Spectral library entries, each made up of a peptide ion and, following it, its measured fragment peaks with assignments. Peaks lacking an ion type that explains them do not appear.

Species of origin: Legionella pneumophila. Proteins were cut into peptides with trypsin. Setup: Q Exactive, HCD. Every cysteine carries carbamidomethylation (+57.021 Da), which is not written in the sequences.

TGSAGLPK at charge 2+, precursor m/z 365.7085
	(244.166,100) "y2"
	(159.077,51) "b2"
	(629.362,44) "y7"
	(572.341,38) "y6"
	(131.082,35) "a2"
	(414.271,24) "y4"
	(129.102,22) "y1-H2O"
	(485.309,18) "y5"
	(226.155,16) "y2-H2O"
	(147.113,15) "y1"
	(611.351,9) "y7-H2O"
	(171.113,8) "int. GL"
	(228.098,8) "b3-H2O"
	(130.086,7) "y1-NH3"
	(183.149,7) "int. LP-CO"
	(242.150,6) "int. AGL"
	(356.703,6) "prec-H2O^2+"
	(246.109,6) "b3"
	(216.098,6) "int. GSA"
	(357.250,5) "y3"
	(141.066,5) "b2-H2O"
	(469.241,5) "b6-H2O"
	(277.668,4) "y6-H2O^2+"
	(356.156,4) "b5-H2O"
	(306.179,4) "y7-H2O^2+"
	(211.144,3) "int. LP"
	(273.119,3) "int. GSAG"
	(143.118,3) "int. GL-CO"
	(299.135,2) "b4-H2O"
Confidence: very high, 99%

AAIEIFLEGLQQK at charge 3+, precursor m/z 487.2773
	(120.081,100) "immonium F"
	(573.336,52) "y5"
	(702.379,48) "y6"
	(385.208,37) "b4"
	(243.134,34) "int. IE"
	(102.055,31) "immonium E"
	(115.087,26) "a2"
	(498.292,21) "b5"
	(215.139,21) "int. IE-CO"
	(815.463,19) "y7"
	(258.145,18) "y2-NH3"
	(386.202,17) "y3-NH3"
	(129.102,16) "y1-H2O"
	(403.230,15) "y3"
	(684.368,15) "y6-H2O"
	(275.171,15) "y2"
	(147.113,13) "y1"
	(101.071,12) "immonium Q"
	(645.361,12) "b6"
	(385.220,11) "y3-H2O"
	(256.166,11) "b3"
	(516.315,11) "y4"
	(299.171,11) "int. GLQ"
	(233.165,10) "int. IF-CO"
	(257.161,10) "y2-H2O"
	(356.218,10) "int. IEI"
	(143.082,9) "b2"
	(314.171,9) "int. AIE"
	(261.160,9) "int. IF"
	(962.531,8) "y8"
	(185.128,7) "int. AI"
	(390.202,7) "int. EIF"
	(242.150,7) "int. LQ"
	(130.086,7) "y1-NH3"
	(300.155,4) "int. LEG"
	(157.134,4) "int. AI-CO"
	(357.213,4) "a4"
Confidence: high, 85%
Other candidates: AAIELFLEGLQQK (very low, 10%)

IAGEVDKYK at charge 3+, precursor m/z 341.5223
	(652.367,100) "y5"
	(553.298,91) "y4"
	(129.066,71) "int. AG"
	(129.102,71) "y1-H2O"
	(187.072,68) "int. GE"
	(258.109,58) "int. AGE"
	(157.134,50) "a2"
	(419.719,49) "y7^2+"
	(310.176,48) "y2"
	(159.077,47) "int. GE-CO"
	(102.055,46) "immonium E"
	(838.431,44) "y7"
	(438.271,40) "y3"
	(147.113,36) "y1"
	(455.238,34) "y8^2+"
	(382.203,34) "y6-H2O^2+"
	(781.410,28) "y6"
	(244.129,24) "int. DK"
	(130.086,24) "y1-NH3"
	(101.071,22) "int. AG-CO"
	(506.261,21) "int. VDKY"
	(185.129,17) "b2"
	(292.165,15) "y2-H2O"
	(136.076,12) "immonium Y"
	(326.687,11) "y5^2+"
	(407.193,11) "int. DKY"
	(343.198,11) "int. VDK"
	(763.399,10) "y6-H2O"
	(634.357,9) "y5-H2O"
	(535.289,9) "y4-H2O"
	(201.124,9) "int. EV-CO"
	(420.261,7) "y3-H2O"
	(286.140,7) "int. GEV"
	(820.419,7) "y7-H2O"
	(410.714,6) "y7-H2O^2+"
	(401.166,6) "int. GEVD"
	(391.208,5) "y6^2+"
	(211.108,5) "int. EV-H2O"
	(229.118,4) "int. EV"
	(293.152,4) "y2-NH3"
Confidence: very high, 99%